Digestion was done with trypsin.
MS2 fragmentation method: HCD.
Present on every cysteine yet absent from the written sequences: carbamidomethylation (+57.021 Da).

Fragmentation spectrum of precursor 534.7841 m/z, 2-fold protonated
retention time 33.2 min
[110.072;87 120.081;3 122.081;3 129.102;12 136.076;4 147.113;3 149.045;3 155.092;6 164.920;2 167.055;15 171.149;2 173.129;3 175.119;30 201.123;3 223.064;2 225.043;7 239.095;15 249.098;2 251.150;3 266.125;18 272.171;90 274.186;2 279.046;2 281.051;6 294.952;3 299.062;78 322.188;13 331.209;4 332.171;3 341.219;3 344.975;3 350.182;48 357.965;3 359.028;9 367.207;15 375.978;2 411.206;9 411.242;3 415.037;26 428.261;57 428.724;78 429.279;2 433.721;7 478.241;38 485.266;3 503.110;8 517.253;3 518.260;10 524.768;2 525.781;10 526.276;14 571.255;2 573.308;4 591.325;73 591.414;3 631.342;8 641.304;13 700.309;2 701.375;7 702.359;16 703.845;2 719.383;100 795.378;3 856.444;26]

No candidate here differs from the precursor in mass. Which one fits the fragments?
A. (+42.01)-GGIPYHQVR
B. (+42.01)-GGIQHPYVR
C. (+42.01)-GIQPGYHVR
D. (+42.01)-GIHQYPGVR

D, which is (+42.01)-GIHQYPGVR. b and y ions with a match: 5 for A, 4 for B, 8 for C and 13 for D.

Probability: 0.99
Marked peaks:
  110.072 immonium H
  136.076 immonium Y
  175.119 y(1)
  251.150 internal-IH
  266.125 internal-HQ
  274.186 y(2)
  322.188 a(3)
  331.209 y(3)
  332.171 b(3)-H2O
  350.182 b(3)
  428.261 y(4)
  428.724 y(7)++
  478.241 b(4)
  485.266 y(8)++
  525.781 precursor-H2O++
  591.325 y(5)
  641.304 b(5)
  702.359 y(6)-NH3
  719.383 y(6)
  795.378 b(7)
  856.444 y(7)